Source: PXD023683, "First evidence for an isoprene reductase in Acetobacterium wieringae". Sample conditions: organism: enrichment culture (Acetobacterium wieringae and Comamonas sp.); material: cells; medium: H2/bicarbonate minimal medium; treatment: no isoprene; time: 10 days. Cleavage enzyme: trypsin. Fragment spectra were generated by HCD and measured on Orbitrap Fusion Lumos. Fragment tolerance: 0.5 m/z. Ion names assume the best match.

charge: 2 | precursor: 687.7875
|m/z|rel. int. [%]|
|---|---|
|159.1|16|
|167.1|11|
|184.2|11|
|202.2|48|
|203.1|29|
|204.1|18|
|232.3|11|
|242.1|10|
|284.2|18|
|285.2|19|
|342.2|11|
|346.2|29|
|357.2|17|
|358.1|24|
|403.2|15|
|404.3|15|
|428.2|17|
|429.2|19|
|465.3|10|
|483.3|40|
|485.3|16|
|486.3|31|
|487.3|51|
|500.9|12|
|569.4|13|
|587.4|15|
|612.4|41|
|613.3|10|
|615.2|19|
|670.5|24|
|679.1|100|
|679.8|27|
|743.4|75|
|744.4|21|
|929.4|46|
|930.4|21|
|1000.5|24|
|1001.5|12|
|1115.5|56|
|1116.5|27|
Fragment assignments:
y(4): 346.2
y(5) +H: 483.3
y(6) +E: 612.4
y(7) +M: 743.4
y(8) +W: 929.4
y(9) +A: 1000.5
y(9)^2: 500.9
y(10) +D: 1115.5
b(2)-18: 242.1
b(3)-18: 357.2
b(3)-17: 358.1
b(4)-18: 428.2
b(4)-17: 429.2
b(5)-17: 615.2
y(2) or a(2): 232.3
y(5)-18 or y(8)^2: 465.3
parent-18^2: 679.1
immonium W: 159.1
y(6) M+1: 613.3
y(7) M+1: 744.4
y(8) M+1: 930.4
y(9) M+1: 1001.5
y(10) M+1: 1116.5
Assignment: QMDAWMEHGGGR, 99%
Modified residues: none
Theoretical neutral mass: 1373.5605 Da
Share of listed intensity explained: 64%
Bonds covered: 7 of 11
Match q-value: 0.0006
Neutral mass: 1373.560 Da